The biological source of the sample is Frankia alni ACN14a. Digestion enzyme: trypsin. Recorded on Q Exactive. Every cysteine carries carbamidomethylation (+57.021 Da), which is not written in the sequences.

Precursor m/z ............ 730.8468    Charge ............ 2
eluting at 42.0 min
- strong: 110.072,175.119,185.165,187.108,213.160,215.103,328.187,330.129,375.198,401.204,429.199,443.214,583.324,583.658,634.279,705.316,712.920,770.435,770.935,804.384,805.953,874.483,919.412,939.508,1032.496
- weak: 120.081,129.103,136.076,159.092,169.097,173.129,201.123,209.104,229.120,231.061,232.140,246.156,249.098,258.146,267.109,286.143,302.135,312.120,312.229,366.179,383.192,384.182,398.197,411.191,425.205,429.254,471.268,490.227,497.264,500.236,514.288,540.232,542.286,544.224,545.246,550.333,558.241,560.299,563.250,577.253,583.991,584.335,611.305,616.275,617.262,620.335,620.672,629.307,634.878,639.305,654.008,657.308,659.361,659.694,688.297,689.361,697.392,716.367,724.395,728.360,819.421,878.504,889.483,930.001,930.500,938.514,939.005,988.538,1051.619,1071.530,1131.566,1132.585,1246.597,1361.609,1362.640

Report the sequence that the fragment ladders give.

Precursor m/z = 730.8468, charge = 2+, neutral mass = 1459.679 Da.

y series, reading in from the C-terminus, initial value water plus a proton (19.018):
y2 246.156: +227.138 = possibly A + R, or L/I + N, or Q + V
y3 375.198: +129.042 = E
y4 490.227: +115.029 = D
y5 577.253: +87.026 = S
y6 634.279: +57.026 = G
y7 705.316: +71.037 = A
y8 804.384: +99.068 = V
y9 919.412: +115.028 = D
y10 1032.496: +113.084 = L/I
y11 1131.566: +99.070 = V
y12 1246.597: +115.031 = D
y13 1361.609: +115.012 = D
MH+ minus the last y ion: 99.08 = V

b ladder (N-terminus first), start = proton (1.007):
b2 215.103: +214.096 = possibly D + V
b3 330.129: +115.026 = D
b4 429.199: +99.070 = V
b5 542.286: +113.087 = L/I
b6 657.308: +115.022 = D

That gives VDDVLDVAGSDE[227.138]; these steps do not settle the rest. I and L are not distinguished.

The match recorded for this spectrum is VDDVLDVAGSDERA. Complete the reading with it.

The gap of 227.138 is RA, calculated 227.138.
Calculated mass 1459.679 Da; observed 1459.679 Da.

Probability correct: 99%
Peaks accounted for: 330.13: b_3+, 705.32: y_7+, 919.41: y_9+, 1032.50: y_10+, 634.28: y_6+, 375.20: y_3+, 804.38: y_8+, 213.16: internal VL, 401.20: a_4+, 215.10: b_2+, 187.11: a_2+, 185.17: internal VL-CO, 443.21: internal DDVL, 429.20: b_4+, 328.19: internal DVL, 657.31: b_6+, 246.16: y_2+, 577.25: y_5+, 542.29: b_5+, 1131.57: y_11+, 1246.60: y_12+, 302.14: a_3+, 229.12: internal LD, 1361.61: y_13+, 201.12: internal LD-CO, 514.29: a_5+, 490.23: y_4+, 231.06: internal DD, 312.12: b_3-H2O+, 411.19: b_4-H2O+